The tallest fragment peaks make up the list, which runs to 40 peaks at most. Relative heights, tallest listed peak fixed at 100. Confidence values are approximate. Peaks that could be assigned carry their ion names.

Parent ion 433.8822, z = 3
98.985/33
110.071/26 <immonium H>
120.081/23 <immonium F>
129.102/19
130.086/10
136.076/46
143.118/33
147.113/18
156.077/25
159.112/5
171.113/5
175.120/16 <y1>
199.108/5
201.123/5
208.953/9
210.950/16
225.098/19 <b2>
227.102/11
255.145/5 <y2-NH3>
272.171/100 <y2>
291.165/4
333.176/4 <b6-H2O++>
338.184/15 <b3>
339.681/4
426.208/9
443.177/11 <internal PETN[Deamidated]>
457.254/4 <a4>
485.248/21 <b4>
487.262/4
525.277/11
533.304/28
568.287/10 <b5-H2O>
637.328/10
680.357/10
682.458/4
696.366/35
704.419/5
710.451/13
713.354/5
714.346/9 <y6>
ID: HSIFTPETN[Deamidated]PR
Reliability: favoured
Could also be: none
Neutral mass: 1298.625 Da

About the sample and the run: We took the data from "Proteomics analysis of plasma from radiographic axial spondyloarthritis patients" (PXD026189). Sample: Homo sapiens. Plasma proteomics of biologic-naive axial spondyloarthritis patients before and during treatment with the TNF inhibitor adalimumab, sampled at baseline, day 3-5, week 2 and week 14. Patients were classified as responders or non-responders by ASAS20 at week 14 to find markers of treatment effect and response. Recorded for this sample: material: depleted plasma; treatment: adalimumab; clinical group: axial spondyloarthritis, responder. Digested with trypsin. Tandem mass spectra were obtained on Q Exactive HF.